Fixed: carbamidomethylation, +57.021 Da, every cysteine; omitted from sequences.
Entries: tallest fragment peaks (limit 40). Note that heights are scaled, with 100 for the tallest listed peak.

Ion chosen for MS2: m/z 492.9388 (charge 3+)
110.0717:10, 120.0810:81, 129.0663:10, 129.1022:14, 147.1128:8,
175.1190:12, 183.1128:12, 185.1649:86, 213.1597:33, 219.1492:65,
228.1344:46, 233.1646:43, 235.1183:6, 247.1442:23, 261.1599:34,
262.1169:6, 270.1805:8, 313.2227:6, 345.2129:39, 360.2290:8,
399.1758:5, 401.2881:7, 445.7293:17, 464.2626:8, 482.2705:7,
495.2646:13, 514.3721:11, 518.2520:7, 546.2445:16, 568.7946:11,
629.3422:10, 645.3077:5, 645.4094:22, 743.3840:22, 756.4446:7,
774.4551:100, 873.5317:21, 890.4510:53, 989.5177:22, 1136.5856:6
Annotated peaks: 147.1128 = y1, 345.2129 = y3, 482.2705 = y4, 629.3422 = y5, 743.3840 = y6, 890.4510 = y7, 445.7293 = y7^2, 989.5177 = y8, 495.2646 = y8^2, 1136.5856 = y9, 568.7946 = y9^2, 129.0663 = b2, 228.1344 = b3, 129.1022 = y1-H2O, 464.2626 = y4-H2O, 270.1805 = internal-GVL, 360.2290 = internal-VLF, 399.1758 = internal-NFH, 546.2445 = internal-FNFH, 110.0717 = imm(H), 120.0810 = imm(F)
Assignment: AGVLFVFNFHPTK (almost certain)
Mods: none
Formula: C73H105N17O16
Matched intensity: 45%
Cleavages seen: 10 of 12
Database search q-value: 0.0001
Protein: 1,4-alpha-glucan branching enzyme (PSYICH_LOCUS12677, A0A9P0GJT3)

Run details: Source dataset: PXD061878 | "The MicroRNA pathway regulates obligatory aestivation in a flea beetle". The sample was prepared from Psylliodes chrysocephalus. Sample details: material: whole body, adult females (pool of 4). Digested with trypsin. Spectra from Q Exactive, fragmentation method HCD.